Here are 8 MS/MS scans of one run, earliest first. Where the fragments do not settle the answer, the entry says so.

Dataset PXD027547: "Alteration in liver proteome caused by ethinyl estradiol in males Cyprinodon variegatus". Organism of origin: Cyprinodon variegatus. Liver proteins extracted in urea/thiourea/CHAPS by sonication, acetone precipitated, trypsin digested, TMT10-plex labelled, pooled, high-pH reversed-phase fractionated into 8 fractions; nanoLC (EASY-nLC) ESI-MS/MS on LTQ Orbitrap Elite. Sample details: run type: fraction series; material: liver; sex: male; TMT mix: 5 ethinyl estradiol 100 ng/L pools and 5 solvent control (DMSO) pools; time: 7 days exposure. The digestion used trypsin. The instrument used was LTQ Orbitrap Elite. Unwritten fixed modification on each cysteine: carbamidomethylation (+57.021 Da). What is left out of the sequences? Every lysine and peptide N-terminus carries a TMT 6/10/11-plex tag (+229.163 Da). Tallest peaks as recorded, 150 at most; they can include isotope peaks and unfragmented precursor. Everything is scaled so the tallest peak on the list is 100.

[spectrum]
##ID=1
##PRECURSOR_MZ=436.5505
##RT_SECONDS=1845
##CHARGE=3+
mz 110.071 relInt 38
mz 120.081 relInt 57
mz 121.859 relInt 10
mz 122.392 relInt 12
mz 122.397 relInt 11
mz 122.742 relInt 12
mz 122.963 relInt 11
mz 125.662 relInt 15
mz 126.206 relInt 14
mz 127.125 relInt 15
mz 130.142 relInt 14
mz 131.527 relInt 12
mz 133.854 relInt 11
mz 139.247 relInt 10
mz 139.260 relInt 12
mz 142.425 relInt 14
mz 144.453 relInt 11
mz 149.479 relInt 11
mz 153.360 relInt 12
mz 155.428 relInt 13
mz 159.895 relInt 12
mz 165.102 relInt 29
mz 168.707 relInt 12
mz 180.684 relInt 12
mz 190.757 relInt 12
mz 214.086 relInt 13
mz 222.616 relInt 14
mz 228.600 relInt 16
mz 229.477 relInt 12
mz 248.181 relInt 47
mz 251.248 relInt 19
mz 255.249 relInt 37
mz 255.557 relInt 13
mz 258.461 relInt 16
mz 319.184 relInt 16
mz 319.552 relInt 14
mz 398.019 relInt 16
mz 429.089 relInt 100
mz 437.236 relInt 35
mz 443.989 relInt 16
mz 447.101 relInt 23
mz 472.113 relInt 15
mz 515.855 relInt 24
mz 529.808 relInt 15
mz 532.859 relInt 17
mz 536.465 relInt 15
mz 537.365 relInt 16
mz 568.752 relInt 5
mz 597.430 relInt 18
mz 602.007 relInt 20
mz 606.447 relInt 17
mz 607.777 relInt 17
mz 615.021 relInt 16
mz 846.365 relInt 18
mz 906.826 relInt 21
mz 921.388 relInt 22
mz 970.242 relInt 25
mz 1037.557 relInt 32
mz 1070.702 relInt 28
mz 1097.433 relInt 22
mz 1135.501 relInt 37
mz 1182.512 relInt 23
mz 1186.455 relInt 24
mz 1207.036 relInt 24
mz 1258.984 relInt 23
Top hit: no peptide assigned

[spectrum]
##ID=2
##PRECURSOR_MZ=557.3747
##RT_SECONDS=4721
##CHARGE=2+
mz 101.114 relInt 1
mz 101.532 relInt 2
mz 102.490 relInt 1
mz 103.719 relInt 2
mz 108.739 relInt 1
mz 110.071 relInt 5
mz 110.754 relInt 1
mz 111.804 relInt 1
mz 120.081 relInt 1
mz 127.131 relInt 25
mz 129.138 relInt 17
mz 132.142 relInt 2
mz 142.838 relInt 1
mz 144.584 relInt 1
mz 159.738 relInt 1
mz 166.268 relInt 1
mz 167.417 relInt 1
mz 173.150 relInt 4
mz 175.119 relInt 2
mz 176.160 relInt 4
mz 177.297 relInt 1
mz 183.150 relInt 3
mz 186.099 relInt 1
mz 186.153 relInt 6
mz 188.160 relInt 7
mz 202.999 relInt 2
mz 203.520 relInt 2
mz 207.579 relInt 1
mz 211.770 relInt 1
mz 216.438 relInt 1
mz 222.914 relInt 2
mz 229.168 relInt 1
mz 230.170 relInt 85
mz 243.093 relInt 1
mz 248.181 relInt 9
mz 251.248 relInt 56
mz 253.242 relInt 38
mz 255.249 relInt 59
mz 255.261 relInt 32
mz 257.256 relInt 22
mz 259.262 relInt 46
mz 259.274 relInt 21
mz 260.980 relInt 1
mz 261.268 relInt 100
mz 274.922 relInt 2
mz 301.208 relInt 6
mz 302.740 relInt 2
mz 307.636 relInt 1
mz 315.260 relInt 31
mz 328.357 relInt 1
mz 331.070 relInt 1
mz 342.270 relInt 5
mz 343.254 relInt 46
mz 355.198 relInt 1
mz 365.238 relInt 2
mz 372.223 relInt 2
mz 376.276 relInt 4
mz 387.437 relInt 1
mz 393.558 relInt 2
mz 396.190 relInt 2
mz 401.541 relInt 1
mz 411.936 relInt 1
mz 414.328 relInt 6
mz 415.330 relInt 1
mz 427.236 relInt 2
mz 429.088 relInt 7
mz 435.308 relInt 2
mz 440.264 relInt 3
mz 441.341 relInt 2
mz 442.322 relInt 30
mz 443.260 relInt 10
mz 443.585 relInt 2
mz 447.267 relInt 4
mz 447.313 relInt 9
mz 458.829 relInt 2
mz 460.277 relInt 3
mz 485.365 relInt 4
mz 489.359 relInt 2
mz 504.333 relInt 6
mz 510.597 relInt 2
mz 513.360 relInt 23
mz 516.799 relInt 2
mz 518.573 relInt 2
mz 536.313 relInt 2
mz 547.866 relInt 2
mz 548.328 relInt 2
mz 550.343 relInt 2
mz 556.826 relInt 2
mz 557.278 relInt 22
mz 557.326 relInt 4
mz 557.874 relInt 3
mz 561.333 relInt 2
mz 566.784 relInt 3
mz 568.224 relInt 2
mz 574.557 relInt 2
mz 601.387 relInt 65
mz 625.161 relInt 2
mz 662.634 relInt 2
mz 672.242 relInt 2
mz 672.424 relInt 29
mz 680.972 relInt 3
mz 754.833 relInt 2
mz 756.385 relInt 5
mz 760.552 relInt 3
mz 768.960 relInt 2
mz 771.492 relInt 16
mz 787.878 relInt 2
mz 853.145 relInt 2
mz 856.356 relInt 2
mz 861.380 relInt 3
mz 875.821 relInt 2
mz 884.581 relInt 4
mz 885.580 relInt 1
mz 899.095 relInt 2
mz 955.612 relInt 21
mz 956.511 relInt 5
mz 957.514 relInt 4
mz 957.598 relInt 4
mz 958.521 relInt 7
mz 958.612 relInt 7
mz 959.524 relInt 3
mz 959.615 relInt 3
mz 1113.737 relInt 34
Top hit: LVAPGAK (fairly high)
Calculated monoisotopic mass: 1112.7323 Da
Error: +2.3 ppm
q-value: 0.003
Labelled peaks:
376.276: y1
447.313: y2
504.333: y3
601.387: y4
672.424: y5
771.492: y6
343.254: b1
442.322: b2
513.360: b3
315.260: a1
414.328: a2
485.365: a3
1113.737: prec
230.170: intact tag
127.131: reporter ion
129.138: reporter ion
415.330: a2 iso1

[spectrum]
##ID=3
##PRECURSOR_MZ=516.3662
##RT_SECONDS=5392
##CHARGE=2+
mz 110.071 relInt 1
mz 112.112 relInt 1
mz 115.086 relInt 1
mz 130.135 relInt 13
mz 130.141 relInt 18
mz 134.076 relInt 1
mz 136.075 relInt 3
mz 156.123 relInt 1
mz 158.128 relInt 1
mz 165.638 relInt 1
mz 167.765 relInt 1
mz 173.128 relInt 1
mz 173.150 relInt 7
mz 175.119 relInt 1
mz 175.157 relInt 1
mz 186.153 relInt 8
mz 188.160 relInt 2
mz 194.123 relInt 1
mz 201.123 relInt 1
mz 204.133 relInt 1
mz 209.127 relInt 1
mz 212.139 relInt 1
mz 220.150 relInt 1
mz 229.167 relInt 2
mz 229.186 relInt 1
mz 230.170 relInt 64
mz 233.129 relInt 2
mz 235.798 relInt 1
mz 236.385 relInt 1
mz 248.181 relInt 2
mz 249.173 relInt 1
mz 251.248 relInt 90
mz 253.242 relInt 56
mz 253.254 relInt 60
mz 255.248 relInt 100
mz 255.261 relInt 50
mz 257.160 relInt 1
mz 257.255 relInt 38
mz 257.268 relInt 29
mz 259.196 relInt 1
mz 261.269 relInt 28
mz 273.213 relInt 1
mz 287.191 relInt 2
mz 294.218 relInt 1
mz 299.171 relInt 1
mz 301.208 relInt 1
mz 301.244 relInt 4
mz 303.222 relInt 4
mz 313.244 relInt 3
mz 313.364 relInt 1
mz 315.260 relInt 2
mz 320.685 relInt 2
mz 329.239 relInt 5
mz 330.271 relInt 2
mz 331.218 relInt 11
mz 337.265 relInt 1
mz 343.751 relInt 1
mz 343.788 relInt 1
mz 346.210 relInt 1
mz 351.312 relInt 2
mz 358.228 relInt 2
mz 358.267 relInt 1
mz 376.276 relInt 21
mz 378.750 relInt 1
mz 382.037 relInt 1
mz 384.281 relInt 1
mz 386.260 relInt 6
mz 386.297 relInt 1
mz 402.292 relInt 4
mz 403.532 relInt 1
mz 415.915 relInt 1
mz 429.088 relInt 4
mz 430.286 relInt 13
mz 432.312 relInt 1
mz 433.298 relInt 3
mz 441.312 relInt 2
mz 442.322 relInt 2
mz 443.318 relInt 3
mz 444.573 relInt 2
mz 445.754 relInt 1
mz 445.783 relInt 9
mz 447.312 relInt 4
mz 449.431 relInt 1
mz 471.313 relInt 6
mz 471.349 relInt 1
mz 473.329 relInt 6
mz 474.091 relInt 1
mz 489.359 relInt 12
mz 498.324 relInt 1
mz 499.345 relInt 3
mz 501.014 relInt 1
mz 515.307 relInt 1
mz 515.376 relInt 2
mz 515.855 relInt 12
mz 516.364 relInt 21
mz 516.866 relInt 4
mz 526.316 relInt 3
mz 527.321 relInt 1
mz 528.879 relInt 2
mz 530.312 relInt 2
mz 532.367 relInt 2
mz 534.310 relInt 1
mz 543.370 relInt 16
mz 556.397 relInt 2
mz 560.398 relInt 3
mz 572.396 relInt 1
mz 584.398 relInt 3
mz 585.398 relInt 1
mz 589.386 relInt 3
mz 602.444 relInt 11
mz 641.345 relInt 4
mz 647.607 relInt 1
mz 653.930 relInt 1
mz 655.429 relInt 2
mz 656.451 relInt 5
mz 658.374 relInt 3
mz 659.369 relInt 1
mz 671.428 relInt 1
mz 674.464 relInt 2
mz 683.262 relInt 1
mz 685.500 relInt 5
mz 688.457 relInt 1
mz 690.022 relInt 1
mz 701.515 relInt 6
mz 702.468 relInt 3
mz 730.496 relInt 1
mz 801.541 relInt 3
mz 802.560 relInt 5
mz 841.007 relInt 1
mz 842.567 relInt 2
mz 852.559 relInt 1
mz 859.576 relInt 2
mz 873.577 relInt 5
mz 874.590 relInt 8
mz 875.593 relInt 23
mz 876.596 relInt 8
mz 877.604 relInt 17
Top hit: unknown

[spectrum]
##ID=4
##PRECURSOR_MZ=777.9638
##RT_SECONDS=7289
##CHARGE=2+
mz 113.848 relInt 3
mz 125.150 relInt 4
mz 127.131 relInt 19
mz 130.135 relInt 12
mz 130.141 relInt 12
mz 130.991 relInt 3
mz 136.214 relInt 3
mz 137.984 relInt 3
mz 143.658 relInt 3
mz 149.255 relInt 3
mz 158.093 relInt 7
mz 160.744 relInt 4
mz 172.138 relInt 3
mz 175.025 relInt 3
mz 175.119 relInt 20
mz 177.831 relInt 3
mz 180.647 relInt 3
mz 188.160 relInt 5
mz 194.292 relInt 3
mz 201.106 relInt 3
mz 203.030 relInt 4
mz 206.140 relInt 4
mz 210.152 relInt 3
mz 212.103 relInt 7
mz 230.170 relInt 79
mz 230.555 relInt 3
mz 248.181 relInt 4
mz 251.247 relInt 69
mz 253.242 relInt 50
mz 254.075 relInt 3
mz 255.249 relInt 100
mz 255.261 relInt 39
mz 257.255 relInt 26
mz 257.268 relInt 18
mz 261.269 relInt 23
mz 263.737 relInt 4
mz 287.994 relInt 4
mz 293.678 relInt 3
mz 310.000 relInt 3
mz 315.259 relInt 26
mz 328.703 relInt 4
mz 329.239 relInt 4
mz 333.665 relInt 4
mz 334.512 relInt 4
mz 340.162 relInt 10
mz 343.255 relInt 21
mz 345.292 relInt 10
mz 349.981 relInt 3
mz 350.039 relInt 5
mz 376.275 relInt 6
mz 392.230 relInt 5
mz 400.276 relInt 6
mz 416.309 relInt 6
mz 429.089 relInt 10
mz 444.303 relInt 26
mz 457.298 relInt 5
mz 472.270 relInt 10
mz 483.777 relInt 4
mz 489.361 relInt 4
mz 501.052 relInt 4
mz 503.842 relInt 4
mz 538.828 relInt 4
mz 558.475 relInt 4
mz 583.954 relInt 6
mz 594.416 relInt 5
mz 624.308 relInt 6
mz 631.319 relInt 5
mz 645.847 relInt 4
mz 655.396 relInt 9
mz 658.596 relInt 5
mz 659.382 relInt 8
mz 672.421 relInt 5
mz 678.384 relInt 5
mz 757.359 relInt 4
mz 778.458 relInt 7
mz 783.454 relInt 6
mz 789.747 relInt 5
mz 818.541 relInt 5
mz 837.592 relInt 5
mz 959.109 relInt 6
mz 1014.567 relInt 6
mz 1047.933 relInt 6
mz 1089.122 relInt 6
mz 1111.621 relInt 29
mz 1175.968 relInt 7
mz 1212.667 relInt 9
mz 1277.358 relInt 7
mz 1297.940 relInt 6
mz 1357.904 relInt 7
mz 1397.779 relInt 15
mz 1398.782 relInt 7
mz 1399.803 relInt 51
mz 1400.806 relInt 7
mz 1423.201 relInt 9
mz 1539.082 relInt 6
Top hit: LTPNQLGNISLR (fairly high)
Calculated monoisotopic mass: 1553.9092 Da
Error: +2.5 ppm
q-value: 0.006
Labelled peaks:
175.119: y1
659.382: y6
1014.567: y9
1111.621: y10
1212.667: y11
343.255: b1
444.303: b2
655.396: b4
783.454: b5
158.093: y1-NH3
315.259: a1
416.309: a2
230.170: intact tag
127.131: reporter ion
130.135: reporter ion
130.141: reporter ion

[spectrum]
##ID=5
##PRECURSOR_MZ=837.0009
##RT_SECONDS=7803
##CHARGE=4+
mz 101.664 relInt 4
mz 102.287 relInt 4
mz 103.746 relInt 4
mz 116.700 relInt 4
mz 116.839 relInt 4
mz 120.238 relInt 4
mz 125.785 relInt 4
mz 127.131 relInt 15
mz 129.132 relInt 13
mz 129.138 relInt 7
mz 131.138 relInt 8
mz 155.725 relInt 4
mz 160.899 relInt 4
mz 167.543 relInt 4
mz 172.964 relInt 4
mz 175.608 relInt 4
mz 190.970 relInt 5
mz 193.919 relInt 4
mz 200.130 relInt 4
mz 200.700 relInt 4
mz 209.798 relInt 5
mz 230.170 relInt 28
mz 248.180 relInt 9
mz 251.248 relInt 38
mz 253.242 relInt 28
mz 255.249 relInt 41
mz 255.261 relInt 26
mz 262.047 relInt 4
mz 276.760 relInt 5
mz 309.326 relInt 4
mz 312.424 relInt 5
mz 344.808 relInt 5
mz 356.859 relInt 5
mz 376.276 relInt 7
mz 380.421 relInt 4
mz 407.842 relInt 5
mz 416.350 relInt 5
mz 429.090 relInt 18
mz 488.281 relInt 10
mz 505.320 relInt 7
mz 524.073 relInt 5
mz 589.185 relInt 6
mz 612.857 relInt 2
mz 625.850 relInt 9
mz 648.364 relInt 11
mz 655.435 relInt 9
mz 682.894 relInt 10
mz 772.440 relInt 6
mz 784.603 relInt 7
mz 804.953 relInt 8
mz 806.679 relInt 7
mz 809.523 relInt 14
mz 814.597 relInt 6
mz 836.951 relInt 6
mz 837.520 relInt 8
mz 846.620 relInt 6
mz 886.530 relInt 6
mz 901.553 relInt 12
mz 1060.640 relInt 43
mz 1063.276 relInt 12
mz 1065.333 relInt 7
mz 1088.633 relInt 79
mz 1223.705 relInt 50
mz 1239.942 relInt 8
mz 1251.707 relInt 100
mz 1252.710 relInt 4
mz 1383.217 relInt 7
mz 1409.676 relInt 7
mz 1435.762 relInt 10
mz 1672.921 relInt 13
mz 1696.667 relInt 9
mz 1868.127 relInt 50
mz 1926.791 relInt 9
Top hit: DKDTGLYILPLSKPQSPTVVEK (medium)
Labelled peaks:
376.276: y1
505.320: y2
901.553: y6
1868.127: y13
488.281: b5^2
1088.633: b6
1251.707: b7
682.894: b8^2
1060.640: a6
1223.705: a7
655.435: int(PLSK)
230.170: intact tag
127.131: reporter ion
129.132: reporter ion
129.138: reporter ion
131.138: reporter ion
1252.710: b7 iso1

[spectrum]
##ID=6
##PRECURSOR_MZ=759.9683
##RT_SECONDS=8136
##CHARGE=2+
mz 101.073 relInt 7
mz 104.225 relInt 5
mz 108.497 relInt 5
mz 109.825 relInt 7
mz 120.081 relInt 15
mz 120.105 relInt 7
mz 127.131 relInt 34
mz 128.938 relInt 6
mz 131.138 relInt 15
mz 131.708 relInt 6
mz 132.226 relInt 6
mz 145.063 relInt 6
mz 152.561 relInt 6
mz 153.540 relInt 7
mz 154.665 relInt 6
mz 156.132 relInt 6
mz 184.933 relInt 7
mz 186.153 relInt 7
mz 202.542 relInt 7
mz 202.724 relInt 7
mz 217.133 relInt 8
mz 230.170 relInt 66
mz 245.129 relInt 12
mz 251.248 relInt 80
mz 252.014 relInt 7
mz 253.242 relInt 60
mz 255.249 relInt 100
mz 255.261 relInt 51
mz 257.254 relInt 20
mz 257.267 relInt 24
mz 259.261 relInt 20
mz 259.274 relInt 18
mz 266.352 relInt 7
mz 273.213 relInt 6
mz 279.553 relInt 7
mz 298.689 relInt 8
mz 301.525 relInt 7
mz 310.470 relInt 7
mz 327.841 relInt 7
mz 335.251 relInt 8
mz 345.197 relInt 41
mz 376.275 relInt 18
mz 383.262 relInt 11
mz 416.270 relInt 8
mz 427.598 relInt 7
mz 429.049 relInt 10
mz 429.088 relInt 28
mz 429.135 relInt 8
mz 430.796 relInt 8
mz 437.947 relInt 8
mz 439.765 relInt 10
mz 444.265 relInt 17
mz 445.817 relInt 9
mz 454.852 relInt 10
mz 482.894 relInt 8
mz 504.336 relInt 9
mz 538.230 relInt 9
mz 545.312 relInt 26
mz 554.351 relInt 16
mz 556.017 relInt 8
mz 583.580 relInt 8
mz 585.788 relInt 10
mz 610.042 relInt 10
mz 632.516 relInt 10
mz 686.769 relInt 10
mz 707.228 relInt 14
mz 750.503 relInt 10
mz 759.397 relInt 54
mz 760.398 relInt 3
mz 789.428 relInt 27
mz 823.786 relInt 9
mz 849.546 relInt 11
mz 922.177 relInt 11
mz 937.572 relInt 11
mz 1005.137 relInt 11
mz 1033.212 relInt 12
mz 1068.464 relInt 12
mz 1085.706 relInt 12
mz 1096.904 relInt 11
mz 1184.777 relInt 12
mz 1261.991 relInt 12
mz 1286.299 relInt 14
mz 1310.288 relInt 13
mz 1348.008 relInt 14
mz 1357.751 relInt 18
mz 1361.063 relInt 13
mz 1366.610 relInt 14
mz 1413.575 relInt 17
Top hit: DVTPFILQK (medium)
Labelled peaks:
376.275: y1
504.336: y2
345.197: b1
444.265: b2
545.312: b3
789.428: b5
416.270: a2
120.081: F immonium
230.170: intact tag
127.131: reporter ion
131.138: reporter ion

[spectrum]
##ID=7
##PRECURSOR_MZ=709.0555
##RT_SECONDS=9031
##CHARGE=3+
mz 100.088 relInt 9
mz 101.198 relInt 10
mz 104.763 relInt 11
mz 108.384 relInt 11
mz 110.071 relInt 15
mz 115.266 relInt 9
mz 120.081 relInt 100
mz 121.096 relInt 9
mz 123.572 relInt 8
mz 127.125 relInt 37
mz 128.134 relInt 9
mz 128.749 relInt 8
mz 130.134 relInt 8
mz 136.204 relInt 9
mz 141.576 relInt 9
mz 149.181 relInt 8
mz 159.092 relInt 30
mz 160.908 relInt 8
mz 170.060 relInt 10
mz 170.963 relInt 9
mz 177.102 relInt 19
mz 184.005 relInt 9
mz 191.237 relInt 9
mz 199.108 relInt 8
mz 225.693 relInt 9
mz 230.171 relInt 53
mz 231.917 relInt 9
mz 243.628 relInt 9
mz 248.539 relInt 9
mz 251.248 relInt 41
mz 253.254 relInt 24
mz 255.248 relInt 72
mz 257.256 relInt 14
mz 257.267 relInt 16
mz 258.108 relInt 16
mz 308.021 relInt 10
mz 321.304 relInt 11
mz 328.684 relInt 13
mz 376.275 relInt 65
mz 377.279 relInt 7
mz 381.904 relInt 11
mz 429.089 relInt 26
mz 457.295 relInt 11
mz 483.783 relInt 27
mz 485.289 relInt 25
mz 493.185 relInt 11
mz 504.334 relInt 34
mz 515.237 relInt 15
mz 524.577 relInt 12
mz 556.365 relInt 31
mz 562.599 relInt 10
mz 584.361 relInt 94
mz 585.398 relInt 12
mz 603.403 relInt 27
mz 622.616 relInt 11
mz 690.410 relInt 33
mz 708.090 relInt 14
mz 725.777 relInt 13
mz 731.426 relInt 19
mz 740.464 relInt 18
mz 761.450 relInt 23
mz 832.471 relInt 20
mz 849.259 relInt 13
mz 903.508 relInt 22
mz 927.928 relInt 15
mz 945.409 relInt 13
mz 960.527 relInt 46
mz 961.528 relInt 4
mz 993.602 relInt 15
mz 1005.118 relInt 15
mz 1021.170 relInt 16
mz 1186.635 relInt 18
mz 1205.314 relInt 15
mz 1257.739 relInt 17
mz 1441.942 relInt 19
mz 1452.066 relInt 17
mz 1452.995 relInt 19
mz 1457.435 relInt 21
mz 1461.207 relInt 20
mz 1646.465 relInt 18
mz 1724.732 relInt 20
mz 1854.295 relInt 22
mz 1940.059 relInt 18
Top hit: unidentified

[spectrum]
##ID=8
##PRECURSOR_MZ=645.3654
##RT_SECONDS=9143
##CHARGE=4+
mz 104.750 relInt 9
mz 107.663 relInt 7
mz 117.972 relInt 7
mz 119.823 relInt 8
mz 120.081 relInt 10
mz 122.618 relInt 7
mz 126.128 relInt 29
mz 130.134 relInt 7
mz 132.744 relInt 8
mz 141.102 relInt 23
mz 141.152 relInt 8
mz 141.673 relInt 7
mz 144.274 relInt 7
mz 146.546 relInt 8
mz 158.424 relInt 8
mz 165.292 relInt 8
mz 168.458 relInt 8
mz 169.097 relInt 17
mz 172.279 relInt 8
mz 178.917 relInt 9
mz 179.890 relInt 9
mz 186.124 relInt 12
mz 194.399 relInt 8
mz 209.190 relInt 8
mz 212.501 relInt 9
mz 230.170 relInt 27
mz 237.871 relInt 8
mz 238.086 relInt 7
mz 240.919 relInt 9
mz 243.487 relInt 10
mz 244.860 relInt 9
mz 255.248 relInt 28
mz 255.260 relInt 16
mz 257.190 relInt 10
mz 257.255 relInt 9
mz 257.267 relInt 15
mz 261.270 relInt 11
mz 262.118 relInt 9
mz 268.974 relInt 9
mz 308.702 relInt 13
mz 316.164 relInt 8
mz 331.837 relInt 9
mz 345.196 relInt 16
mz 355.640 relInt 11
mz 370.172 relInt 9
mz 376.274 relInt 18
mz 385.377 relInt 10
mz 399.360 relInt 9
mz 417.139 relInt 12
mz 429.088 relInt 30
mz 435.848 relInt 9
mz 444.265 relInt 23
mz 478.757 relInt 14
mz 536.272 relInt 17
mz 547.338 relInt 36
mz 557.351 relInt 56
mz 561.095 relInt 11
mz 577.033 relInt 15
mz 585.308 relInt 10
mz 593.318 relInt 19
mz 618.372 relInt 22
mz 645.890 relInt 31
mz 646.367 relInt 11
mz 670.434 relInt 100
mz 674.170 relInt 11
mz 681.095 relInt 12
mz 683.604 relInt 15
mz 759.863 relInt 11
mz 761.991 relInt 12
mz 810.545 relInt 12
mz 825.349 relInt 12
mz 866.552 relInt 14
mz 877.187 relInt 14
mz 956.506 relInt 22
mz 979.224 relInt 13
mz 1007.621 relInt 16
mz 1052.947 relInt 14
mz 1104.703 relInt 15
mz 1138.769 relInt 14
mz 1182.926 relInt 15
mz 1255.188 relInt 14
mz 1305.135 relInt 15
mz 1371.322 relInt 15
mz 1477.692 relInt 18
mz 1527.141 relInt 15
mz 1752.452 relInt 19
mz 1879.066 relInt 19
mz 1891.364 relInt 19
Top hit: no confident match